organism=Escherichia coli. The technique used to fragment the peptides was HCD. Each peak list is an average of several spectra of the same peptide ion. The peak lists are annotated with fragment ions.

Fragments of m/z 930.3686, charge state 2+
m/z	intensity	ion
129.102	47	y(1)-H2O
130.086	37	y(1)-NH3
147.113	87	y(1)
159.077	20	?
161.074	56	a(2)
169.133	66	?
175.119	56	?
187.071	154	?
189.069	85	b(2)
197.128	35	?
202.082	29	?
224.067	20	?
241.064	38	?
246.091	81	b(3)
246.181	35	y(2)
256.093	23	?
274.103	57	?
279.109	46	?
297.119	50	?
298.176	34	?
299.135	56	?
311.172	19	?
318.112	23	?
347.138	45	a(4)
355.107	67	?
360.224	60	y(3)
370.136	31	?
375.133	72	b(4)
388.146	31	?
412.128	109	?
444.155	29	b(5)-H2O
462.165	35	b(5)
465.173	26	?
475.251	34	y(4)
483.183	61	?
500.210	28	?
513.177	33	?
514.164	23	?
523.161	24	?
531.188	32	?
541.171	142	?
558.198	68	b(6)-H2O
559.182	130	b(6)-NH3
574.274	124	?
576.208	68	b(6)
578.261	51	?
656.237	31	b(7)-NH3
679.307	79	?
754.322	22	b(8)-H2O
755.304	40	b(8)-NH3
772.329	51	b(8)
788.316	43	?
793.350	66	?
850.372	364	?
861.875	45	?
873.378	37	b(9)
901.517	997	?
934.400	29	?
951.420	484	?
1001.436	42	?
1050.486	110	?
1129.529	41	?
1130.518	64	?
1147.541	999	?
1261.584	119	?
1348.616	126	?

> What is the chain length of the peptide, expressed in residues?
Length: 17 residues.

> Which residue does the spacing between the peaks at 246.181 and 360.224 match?
Measured gap 114.043 versus residue mass 114.043: a match to asparagine (N).

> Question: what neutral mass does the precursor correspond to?
The calculation (m/z − 1.00728) × 2 returns 1858.723 Da.

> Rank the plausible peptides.
GMGESNPVTGNT[+79.9663]C[+57.0215]DNVK
Assignment confidence: probable
Alternatives: GMGESNPVT[+79.9663]GNTC[+57.0215]DNVK (outside chance)

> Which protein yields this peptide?
Outer membrane protein A (ompA, P0A910), residues 299 to 315.

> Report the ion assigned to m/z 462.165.
The ion at m/z 462.165 is b(5), corresponding to the first 5 residues (GMGES), charge 1+.